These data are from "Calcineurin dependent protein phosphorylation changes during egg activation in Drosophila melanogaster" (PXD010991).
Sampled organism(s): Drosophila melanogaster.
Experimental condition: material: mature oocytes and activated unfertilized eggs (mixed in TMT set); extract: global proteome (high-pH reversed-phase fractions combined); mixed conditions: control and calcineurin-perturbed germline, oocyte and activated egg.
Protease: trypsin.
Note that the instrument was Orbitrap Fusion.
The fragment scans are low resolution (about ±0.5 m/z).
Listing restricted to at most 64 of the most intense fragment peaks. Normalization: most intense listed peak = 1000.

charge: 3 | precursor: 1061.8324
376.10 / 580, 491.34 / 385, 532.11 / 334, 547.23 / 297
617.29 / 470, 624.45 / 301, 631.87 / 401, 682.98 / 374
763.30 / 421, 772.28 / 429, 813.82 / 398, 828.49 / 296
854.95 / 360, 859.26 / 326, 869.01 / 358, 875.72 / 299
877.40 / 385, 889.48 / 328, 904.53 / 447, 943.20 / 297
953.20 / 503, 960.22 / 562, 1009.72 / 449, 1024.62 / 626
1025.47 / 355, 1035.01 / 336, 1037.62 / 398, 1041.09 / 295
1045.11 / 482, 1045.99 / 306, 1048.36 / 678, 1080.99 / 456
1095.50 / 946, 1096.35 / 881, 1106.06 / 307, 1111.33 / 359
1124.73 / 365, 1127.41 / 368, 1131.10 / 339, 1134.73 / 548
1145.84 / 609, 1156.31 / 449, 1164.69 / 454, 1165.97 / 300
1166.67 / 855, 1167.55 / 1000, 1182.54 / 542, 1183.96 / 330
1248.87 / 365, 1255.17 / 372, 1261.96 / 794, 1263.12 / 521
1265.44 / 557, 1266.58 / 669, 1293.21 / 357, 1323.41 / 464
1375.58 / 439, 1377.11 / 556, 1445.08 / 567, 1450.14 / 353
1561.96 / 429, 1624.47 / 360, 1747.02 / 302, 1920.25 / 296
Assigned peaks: y_4 (547.23) | y_6 (763.30) | y_7 (877.40) | b_15++ (960.22) | b_16++ (1009.72) | y_8 (1024.62) | y_8 isotope (1025.47) | b_17++ (1045.11) | b_18++ (1080.99) | y_9 (1095.50) | b_8 (1134.73) | b_9-H3PO4 (1164.69) | y_10 (1166.67) | b_23++ (1377.11) | b_12 (1561.96) | b_16-H3PO4 (1920.25)
Rank 1: [TMT6plex]-ELNGQS[Phospho]PVQLSVDEIVAAM[Oxidation]NSEDQER, fairly confident
Molecular formula: C125[13C]4H213N35[15N]O53PS
Theoretical neutral mass: 3182.4642 Da
Precursor error: +3.5 ppm
Backbone bonds with an ion: 10 of 25
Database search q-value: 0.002
Protein: Importin subunit alpha (Pen, P52295)
Precursor neutral mass: 3182.475 Da
Order not shown by the fragments: E1-V8, Q9-V12, D13-I15, S21-E22, Q24-R26